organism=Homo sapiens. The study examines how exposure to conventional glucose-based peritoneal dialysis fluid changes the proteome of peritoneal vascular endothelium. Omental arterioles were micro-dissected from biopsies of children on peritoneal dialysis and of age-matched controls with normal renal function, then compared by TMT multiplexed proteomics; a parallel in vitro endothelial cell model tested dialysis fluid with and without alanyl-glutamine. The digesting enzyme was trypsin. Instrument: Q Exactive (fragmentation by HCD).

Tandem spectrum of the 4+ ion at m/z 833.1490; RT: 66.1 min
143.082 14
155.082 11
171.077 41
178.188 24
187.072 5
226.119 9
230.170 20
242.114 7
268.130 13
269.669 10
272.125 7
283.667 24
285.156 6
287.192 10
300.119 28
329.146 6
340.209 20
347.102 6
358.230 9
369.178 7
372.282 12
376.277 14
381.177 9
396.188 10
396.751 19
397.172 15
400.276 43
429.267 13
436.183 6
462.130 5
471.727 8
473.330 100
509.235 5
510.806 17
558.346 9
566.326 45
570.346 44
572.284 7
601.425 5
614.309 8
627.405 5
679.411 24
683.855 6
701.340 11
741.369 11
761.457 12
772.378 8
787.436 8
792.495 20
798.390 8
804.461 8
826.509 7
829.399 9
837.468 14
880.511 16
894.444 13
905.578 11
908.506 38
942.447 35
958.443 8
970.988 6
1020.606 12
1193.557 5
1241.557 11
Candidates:
1. (tmt)-GLP(ox)GPP(ox)GAP(ox)GPQGFQGPP(ox)GEP(ox)GEP(ox)GASGPMGPR	very low
Marked peaks: 570.346 = b4 | 400.276 = b2 | 908.506 = b8 | 942.447 = y10 | 300.119 = int(P(ox)GE) | 230.170 = tag ion | 880.511 = a8 | 397.172 = int(PP(ox)GE) | 837.468 = b7 | 268.130 = int(P(ox)GP) | 372.282 = a2 | 1241.557 = y13 | 701.340 = y7 | 287.192 = b1 | 396.188 = int(P(ox)GPQ) | 829.399 = y9 | 381.177 = int(P(ox)GPP(ox)) | 614.309 = y6 | 471.727 = y10++ | 772.378 = y8 | 242.114 = int(P(ox)GA) | 329.146 = int(P(ox)GAS) | 509.235 = int(P(ox)GPP(ox)GA)